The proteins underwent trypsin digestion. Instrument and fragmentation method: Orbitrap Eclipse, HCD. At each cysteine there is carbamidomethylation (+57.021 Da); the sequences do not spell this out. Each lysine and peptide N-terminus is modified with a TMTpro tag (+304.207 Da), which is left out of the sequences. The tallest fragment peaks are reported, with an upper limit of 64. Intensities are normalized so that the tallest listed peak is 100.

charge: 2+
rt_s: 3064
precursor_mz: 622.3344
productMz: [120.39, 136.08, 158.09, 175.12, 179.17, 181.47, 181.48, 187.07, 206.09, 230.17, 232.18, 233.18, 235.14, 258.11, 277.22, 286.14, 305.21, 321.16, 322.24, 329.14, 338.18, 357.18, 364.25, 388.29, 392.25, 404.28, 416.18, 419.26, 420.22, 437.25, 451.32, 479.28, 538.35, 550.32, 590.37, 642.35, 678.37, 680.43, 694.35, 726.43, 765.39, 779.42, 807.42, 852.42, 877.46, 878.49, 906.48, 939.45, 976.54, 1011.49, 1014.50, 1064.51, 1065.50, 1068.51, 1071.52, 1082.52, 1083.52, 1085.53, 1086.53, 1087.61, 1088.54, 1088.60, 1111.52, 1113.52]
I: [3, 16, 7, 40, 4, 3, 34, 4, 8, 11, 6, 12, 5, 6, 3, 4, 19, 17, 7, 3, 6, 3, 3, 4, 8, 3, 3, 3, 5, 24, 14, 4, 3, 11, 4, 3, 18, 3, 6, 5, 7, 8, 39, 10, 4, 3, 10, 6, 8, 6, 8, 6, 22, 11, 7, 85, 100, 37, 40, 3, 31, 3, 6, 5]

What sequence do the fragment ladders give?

Converting the precursor at m/z 622.3344 (2+) to neutral mass gives 1242.654 Da.

y series read C-terminus first; origin at water plus a proton (19.018):
y1 175.12: +156.10 = R
y2 338.18: +163.06 = Y
y3 437.25: +99.07 = V
y? 694.35: +257.10 = a gap that could be A + W, or C(+57.02) + P, or E + Q
y? 765.39: +71.04 = A
y? 852.42: +87.03 = S
The whole peptide (MH+) lies 391.24 above the last y ion, matching S with the terminal +304.21

From a start of one proton (1.007), the b ions read from the N-terminal end:
b1 392.25: +391.24 = S with the terminal +304.21
b2 479.28: +87.03 = S
b3 550.32: +71.04 = A
b? 678.37: +128.05 = a gap that could be Q, or A + G
b? 807.42: +129.05 = E
b? 906.48: +99.06 = V
Interval from the last b ion to the full peptide (MH+ less H2O): 319.17 = a gap that could be R + Y

From these steps alone: SSA[gap 128.05]EVYR.

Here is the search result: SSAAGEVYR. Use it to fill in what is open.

AG weighs 128.059, for the gap of 128.05.
Calculated mass 1242.653 Da; observed 1242.654 Da.

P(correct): 0.99
Peak labels:
m/z 175.12: y1
m/z 338.18: y2
m/z 437.25: y3
m/z 694.35: y6
m/z 765.39: y7
m/z 852.42: y8
m/z 392.25: b1
m/z 479.28: b2
m/z 550.32: b3
m/z 678.37: b5
m/z 807.42: b6
m/z 906.48: b7
m/z 158.09: y1-NH3
m/z 321.16: y2-NH3
m/z 420.22: y3-NH3
m/z 364.25: a1
m/z 779.42: a6
m/z 878.49: a7
m/z 258.11: internal AGE
m/z 286.14: internal GEV
m/z 329.14: internal AAGE
m/z 357.18: internal AGEV
m/z 136.08: imm Y
m/z 305.21: intact tag